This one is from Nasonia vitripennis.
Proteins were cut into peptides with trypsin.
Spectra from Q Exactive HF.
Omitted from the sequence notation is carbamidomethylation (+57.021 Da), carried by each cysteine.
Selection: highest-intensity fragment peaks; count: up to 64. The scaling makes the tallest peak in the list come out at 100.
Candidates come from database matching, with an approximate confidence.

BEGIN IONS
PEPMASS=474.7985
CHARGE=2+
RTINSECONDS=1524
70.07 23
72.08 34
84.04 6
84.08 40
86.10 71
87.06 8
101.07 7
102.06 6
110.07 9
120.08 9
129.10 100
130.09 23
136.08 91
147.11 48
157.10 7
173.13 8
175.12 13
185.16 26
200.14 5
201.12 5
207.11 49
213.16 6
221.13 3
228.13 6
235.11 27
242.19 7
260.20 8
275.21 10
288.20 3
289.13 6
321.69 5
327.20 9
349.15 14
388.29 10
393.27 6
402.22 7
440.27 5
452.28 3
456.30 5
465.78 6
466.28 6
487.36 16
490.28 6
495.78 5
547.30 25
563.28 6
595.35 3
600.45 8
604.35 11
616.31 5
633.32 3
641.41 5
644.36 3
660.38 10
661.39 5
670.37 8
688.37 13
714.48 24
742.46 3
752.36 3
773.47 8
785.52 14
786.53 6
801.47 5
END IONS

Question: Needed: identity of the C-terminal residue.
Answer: Lysine (K).

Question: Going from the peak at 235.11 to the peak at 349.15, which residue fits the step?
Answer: gap=114.04; residue=asparagine (N); residue mass=114.04

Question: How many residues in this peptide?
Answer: 8 residues.

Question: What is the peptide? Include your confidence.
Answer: YANIVLKK
Confidence: very strong, 99%

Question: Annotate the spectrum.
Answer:
ion	m/z
y1-H2O	129.10
imm. Y	136.08
imm. L/I	86.10
a2	207.11
y1	147.11
imm. K-NH3	84.08
imm. V	72.08
b2	235.11
internal IV-CO	185.16
y6	714.48
y1-NH3	130.09
y4	487.36
y7	785.52
b3	349.15
y2	275.21
y3	388.29
internal NIV	327.20
imm. N	87.06
y5	600.45
internal LK	242.19
internal NI	228.13
parent-NH3(2+)	466.28
internal IV	213.16
y7(2+)	393.27
internal NI-CO	200.14

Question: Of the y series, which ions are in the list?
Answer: y1, y2, y3, y4, y5, y6 and y7.

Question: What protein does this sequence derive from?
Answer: Small ribosomal subunit protein uS13 (A0A7M7QJM0), residues 40 to 47; number of other genes with the same peptide: 1.

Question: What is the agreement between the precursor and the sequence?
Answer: The calculated m/z is 474.7975, so the error is +2.2 ppm.

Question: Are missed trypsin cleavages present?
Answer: 1, located after K7.